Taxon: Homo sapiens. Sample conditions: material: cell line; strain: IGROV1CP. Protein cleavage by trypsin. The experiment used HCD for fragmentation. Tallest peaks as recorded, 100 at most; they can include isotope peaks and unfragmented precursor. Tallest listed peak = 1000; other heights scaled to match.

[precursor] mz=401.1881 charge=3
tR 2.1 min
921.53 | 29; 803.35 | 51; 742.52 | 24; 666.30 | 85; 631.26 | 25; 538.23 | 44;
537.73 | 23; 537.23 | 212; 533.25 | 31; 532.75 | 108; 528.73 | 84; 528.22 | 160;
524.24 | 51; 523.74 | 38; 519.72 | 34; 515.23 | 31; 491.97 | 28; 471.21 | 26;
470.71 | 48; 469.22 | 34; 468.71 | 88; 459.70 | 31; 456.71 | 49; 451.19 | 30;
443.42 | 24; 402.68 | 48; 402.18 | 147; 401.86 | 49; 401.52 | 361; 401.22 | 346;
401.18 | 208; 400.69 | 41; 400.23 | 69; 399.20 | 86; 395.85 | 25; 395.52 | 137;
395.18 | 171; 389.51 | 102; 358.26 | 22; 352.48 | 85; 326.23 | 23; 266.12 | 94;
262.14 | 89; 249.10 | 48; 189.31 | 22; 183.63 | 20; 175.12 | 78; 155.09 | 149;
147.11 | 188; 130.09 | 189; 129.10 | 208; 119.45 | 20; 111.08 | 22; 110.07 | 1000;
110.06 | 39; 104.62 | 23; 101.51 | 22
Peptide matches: {"HQHREDHDK": 0.99}
Theoretical neutral mass: 1200.5384 Da; Mass error: +3.4 ppm; Bond coverage: 5 of 8; Organism: Homo sapiens
Annotation: imm. H 110.07 | y1-H2O 129.10 | y1-NH3 130.09 | y1 147.11 | prec-H2O+++ 395.18 | b8++ 528.22 | prec-H2O+++ 13C 395.52 | y8++ 532.75 | b2 266.12 | y2 262.14 | y7++ 468.71 | y3 399.20 | b8++ 13C 528.73 | y8-NH3++ 524.24 | b6 803.35 | b7++ 470.71 | b2-NH3 249.10 | internal HRED 538.23 | y8-H2O++ 523.74 | y7++ 13C 469.22 | b8-NH3++ 519.72 | y8++ 13C 533.25 | b7++ 13C 471.21 | prec-H2O+++ 13C2 395.85 | imm. H 13C 111.08